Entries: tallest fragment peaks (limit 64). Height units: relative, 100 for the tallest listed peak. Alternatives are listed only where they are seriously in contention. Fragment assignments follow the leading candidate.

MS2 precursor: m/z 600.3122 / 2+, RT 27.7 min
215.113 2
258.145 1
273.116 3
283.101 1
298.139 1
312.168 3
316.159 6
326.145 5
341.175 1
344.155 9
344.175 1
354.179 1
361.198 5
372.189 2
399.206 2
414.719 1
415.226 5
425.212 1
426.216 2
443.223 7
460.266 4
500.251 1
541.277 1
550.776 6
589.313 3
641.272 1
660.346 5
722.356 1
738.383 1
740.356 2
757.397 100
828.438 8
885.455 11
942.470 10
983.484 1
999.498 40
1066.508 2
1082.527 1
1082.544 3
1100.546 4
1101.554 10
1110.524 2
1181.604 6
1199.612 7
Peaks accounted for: {"y2": 361.198, "y3": 460.266, "y4": 589.313, "y5": 660.346, "y6": 757.397, "y7": 828.438, "y7 2+": 414.719, "y8": 885.455, "y9": 942.470, "y10": 999.498, "y10 2+": 500.251, "y11": 1100.546, "y11 2+": 550.776, "b3": 258.145, "b5": 372.189, "b6": 443.223, "b9": 740.356, "y2-NH3": 344.175, "y11-H2O": 1082.544, "b5-H2O": 354.179, "b6-H2O": 425.212, "a6": 415.226, "parent": 1199.612, "internal-PAE": 298.139}
Candidate sequences:
- VTGGGAPAEVWR - near certain, 99%
Chemical formula: C53H82N16O16; Precursor mass error: +0.3 ppm; Bond coverage: 10 of 11

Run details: Sampled organism(s): Caulobacter vibrioides NA1000. Sample details: strain: NA1000; material: whole cells. Peptides were produced with trypsin as the protease. Which instrument? timsTOF Pro.